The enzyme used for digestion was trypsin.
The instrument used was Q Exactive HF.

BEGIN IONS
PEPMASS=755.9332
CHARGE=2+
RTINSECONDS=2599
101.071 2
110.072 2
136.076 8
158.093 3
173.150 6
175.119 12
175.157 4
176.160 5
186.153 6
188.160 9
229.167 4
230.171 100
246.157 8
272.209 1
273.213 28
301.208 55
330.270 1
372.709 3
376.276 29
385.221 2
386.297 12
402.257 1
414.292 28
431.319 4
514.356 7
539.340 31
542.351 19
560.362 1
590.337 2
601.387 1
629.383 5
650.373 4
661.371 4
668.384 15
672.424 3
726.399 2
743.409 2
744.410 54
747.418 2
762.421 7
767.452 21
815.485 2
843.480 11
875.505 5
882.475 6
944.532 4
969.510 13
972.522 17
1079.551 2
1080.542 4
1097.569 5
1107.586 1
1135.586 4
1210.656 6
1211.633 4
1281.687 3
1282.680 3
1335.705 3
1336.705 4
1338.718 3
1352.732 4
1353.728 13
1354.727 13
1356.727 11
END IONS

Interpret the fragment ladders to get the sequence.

Precursor m/z 755.9332, charge 2+, neutral mass 1509.852 Da.

The y series goes from the C-terminus, and its starting value is water plus a proton (19.018):
y1 376.276: +357.258 = K(+229.16)
y2 539.340: +163.064 = Y
y3 668.384: +129.044 = E
y4 767.452: +99.068 = V
y5 882.475: +115.023 = D
y6 969.510: +87.035 = S
y7 1097.569: +128.059 = Q
y8 1210.656: +113.087 = L/I
From the last y ion to the intact peptide (MH+): 300.20 = A with the terminal +229.16

In the b series, reading runs from the N-terminus and begins at a proton (1.007):
b1 301.208: +300.201 = A with the terminal +229.16
b2 414.292: +113.084 = L/I
b3 542.351: +128.059 = Q
b4 629.383: +87.032 = S
b5 744.410: +115.027 = D
b6 843.480: +99.070 = V
b7 972.522: +129.042 = E
b8 1135.586: +163.064 = Y
From the final b ion to the whole peptide (MH+ minus water): 357.26 = K(+229.16)

Sequence matched: (tmt)-ALQSDVEYK(tmt) (theoretical mass 1509.844 Da). The steps do not tell L from I, so the letters chosen there are not shown by the ladders.

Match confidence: 0.99
Assignments: 376.276 -> y1; 539.340 -> y2; 668.384 -> y3; 767.452 -> y4; 882.475 -> y5; 969.510 -> y6; 1097.569 -> y7; 1210.656 -> y8; 301.208 -> b1; 414.292 -> b2; 542.351 -> b3; 629.383 -> b4; 744.410 -> b5; 843.480 -> b6; 972.522 -> b7; 1135.586 -> b8; 650.373 -> y3-H2O; 1079.551 -> y7-H2O; 1080.542 -> y7-NH3; 726.399 -> b5-H2O; 273.213 -> a1; 386.297 -> a2; 514.356 -> a3; 601.387 -> a4; 815.485 -> a6; 944.532 -> a7; 1107.586 -> a8; 747.418 -> parent-NH3(2+); 101.071 -> imm. Q; 136.076 -> imm. Y; 230.171 -> whole tag